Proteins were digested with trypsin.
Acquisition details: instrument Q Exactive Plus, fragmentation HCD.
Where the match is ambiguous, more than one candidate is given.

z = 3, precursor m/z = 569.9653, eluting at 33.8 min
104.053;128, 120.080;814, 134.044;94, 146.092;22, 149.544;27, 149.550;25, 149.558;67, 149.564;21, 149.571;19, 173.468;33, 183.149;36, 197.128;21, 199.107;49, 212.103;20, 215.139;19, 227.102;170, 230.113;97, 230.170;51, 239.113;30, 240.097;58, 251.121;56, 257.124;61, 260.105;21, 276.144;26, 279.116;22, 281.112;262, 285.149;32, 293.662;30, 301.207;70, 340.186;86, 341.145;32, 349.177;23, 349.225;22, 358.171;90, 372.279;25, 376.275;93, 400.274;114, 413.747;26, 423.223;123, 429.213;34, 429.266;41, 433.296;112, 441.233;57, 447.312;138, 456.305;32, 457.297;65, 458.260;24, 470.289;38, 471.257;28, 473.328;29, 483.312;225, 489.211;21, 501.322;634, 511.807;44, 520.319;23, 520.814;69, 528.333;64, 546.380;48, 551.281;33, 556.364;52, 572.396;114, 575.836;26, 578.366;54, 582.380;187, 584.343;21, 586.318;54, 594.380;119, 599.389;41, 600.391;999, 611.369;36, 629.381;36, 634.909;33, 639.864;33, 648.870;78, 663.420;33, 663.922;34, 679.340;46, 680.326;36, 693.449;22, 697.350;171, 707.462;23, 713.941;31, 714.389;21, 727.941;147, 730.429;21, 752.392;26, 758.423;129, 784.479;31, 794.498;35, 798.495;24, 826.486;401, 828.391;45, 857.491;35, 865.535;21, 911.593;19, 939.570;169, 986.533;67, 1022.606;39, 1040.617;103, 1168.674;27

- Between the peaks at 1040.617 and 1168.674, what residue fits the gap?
  The gap is 128.057, which matches glutamine (Q), residue mass 128.059.

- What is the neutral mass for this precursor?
  Computed: 1706.874 Da. Method: (m/z − 1.00728) × 3.

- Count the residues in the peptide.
  13 residues in total.

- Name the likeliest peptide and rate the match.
  [TMT6plex]-AVTVPELTQQMFD, secure, 99%

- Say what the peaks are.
  - y1, 134.044
- y2, 281.112
- b1, 301.207
- b2, 400.274
- b3, 501.322
- b4, 600.391
- b6, 826.486
- b7, 939.570
- b8, 1040.617
- b9, 1168.674
- b3-H2O, 483.312
- b4-H2O, 582.380
- b8-H2O, 1022.606
- a2, 372.279
- a3, 473.328
- a4, 572.396
- a6, 798.495
- int(VP), 197.128
- int(PE-CO), 199.107
- int(TQ-H2O), 212.103
- int(LT), 215.139
- int(PE), 227.102
- int(TQ), 230.113
- int(MF-CO), 251.121
- int(QQ), 257.124
- int(QM), 260.105
- int(MF), 279.116
- int(PEL), 340.186
- int(TQQ), 358.171
- int(PELT), 441.233
- int(LTQQ), 471.257
- int(TQQM), 489.211
- int(PELTQQ), 697.350
- immonium M, 104.053
- immonium F, 120.080
- whole tag, 230.170

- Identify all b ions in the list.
  b1, b2, b3, b4, b6, b7, b8 and b9.